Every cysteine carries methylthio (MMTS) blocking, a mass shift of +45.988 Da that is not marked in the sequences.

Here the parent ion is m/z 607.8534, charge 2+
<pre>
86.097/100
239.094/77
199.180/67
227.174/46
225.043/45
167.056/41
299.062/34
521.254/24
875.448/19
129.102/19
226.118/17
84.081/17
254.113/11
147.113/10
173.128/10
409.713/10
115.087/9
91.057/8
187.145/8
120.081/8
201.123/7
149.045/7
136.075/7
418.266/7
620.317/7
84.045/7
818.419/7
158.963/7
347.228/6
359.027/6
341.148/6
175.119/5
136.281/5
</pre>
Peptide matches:
#1 ILLGPTVGTESK	0.99
Elemental formula: C54H95N13O18 | Calculated mass: 1213.6918 Da | Bond coverage: 6 of 11 | Measured neutral mass: 1213.692 Da
Annotation: y1 +K at 147.113, y5 at 521.254, y6 +V at 620.317, y8 +PT at 818.419, y8^2 at 409.713, y9 +G at 875.448, b2 +IL at 227.174, y1-H2O at 129.102, a2 at 199.180, int TV-CO at 173.128, int TV at 201.123, imm(E-H2O) at 84.045, imm(K-NH3) at 84.081, imm(L/I) at 86.097

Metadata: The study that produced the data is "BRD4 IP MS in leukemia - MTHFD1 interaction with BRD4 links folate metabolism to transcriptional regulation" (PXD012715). Taxonomy: Homo sapiens. Conditions of this sample: strain: MV4-11; material: nuclear extract of leukemia cells; treatment: anti-BRD4 pull-down; extract: BRD4 immunopurification, on-bead digest. The protease here was trypsin. Instrument and fragmentation method: Q Exactive, HCD.